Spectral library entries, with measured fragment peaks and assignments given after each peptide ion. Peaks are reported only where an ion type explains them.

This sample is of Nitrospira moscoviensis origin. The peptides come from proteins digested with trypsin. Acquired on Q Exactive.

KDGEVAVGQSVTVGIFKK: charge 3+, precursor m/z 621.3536
m=129.103 h=1000 = y1-H2O
m=130.087 h=155 = y1-NH3
m=147.113 h=208 = y1
m=226.119 h=178 = b2-H2O
m=258.146 h=119 = int TVG
m=275.209 h=161 = y2
m=422.278 h=229 = y3
m=529.268 h=147 = b5
m=592.383 h=340 = y5
m=600.300 h=421 = b6
m=691.454 h=196 = y6
m=699.369 h=341 = b7
m=756.392 h=113 = b8
m=792.500 h=450 = y7
m=891.570 h=101 = y8
m=953.467 h=140 = b10-H2O
m=971.485 h=99 = b10
m=978.600 h=140 = y9
Reliability: 0.99